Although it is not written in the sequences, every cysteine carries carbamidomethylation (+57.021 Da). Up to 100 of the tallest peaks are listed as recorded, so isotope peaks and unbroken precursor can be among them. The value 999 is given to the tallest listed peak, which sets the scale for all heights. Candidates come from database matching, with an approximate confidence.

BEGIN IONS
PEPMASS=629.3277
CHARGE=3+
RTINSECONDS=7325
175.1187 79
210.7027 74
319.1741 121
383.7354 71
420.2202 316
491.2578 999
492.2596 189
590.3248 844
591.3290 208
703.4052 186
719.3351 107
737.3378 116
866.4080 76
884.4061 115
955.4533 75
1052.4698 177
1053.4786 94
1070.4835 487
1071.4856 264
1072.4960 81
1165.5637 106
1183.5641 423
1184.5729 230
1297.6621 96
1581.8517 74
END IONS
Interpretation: EEVEHLFADLLVATGSR (99%)
Chemical formula: C83H132N22O28; Theoretical neutral mass: 1884.9581 Da; Explained intensity: 92%; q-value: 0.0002; Measured neutral mass: 1884.961 Da; Residues whose order the peaks leave open: E1-F7, G15-S16
Annotation: 175.1187 (y1), 319.1741 (y3), 420.2202 (y4), 491.2578 (y5), 492.2596 (y5 iso1), 590.3248 (y6), 591.3290 (y6 iso1), 703.4052 (y7), 719.3351 (b6-H2O), 866.4080 (b7-H2O), 884.4061 (b7), 955.4533 (b8), 1052.4698 (b9-H2O), 1053.4786 (b9-H2O iso1), 1070.4835 (b9), 1071.4856 (b9 iso1), 1072.4960 (b9 iso2), 1165.5637 (b10-H2O), 1183.5641 (b10), 1184.5729 (b10 iso1)

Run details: Species listed for the study: Ramazzottius varieornatus and Hypsibius exemplaris. Conditions of this sample: material: storage cells; treatment: starved 48 h. For digestion, trypsin was used. Peptides were fragmented with HCD and the spectra were recorded on Orbitrap Exploris 480.